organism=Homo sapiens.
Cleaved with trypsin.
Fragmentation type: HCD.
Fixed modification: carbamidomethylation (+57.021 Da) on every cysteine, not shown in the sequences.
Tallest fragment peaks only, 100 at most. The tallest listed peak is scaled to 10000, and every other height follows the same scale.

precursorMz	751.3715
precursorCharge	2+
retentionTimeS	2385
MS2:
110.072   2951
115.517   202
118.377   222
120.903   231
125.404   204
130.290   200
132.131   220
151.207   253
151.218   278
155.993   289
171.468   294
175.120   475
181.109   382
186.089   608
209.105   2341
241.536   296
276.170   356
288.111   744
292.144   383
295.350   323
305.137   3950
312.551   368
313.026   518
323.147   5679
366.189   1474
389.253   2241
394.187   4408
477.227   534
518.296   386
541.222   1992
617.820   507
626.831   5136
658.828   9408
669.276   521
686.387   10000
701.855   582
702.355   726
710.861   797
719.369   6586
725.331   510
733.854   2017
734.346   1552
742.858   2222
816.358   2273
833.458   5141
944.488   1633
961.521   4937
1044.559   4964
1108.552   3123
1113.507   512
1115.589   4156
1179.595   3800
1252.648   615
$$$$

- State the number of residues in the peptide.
  The peptide has 13 residues.

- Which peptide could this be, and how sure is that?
  GQHAM[Oxidation]QFPAELTR
Estimated confidence: confident

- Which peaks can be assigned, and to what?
  110.072: H immonium
175.120: y1
181.109: internal-HA-CO
186.089: b2
209.105: internal-HA
276.170: y2
305.137: b3-H2O
323.147: b3
366.189: a4
389.253: y3
394.187: b4
477.227: b5-CH4SO
518.296: y4
541.222: b5
626.831: y11-CH4SO 2+
658.828: y11 2+
669.276: b6
686.387: y6
719.369: parent-CH4SO 2+
742.858: parent-NH3 2+
816.358: b7
833.458: y7
944.488: y8-NH3
961.521: y8
1044.559: y9-CH4SO
1108.552: y9
1115.589: y10-CH4SO
1179.595: y10
1252.648: y11-CH4SO

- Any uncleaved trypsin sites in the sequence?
  No missed sites.

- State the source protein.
  Adhesion G-protein coupled receptor G5 (ADGRG5, Q8IZF4), residues 107 to 119.